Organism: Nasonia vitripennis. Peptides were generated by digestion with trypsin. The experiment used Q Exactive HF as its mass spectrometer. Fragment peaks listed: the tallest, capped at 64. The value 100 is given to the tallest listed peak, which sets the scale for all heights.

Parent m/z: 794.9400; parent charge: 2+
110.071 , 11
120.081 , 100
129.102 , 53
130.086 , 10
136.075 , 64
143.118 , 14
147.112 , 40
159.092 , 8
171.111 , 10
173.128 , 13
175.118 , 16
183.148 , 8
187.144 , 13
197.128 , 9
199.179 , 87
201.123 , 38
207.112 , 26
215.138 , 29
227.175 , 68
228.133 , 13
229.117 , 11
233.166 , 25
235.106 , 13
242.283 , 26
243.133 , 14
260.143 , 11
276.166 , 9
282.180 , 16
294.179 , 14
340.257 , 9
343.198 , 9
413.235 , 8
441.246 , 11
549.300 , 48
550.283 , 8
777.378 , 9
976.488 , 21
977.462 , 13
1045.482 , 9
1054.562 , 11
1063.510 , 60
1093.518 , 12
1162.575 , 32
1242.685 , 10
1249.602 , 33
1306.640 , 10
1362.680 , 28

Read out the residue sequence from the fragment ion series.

With a charge of 2+, the precursor at m/z 794.9400 amounts to 1587.865 Da as a neutral molecule.

The y-ion series, read from the C-terminus, with a start of 19.018 (water plus a proton):
y1 147.112: +128.094 = K
y2 294.179: +147.067 = F
y3 441.246: +147.067 = F
y ion 976.488: +535.242 = a gap, left open
y ion 1063.510: +87.022 = S
y ion 1162.575: +99.065 = V
y ion 1249.602: +87.027 = S
y ion 1362.680: +113.078 = L/I
What is left from the last y ion to MH+: 226.19 = a gap, left open

The b series is read from the N-terminus and starts from a proton (1.007):
b2 227.175: +226.168 = a mass that would fit L/I + L/I
b3 340.257: +113.082 = L/I

Sequence with mass gaps: [226.168]LSVS[535.242]FFK. L = Leu or Ile.

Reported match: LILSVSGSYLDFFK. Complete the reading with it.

LI accounts for the 226.168 gap (calc. 226.168).
GSYLD accounts for the 535.242 gap (calc. 535.228).
The peptide's calculated mass is 1587.855 Da.

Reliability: good
Identified fragments:
- 120.081: imm(F)
- 129.102: y1-H2O
- 130.086: y1-NH3
- 136.075: imm(Y)
- 147.112: y1
- 173.128: internal LS-CO
- 199.179: a2
- 201.123: internal LS
- 227.175: b2
- 229.117: internal LD
- 294.179: y2
- 340.257: b3
- 441.246: y3
- 976.488: y8
- 1045.482: y9-H2O
- 1063.510: y9
- 1162.575: y10
- 1249.602: y11
- 1362.680: y12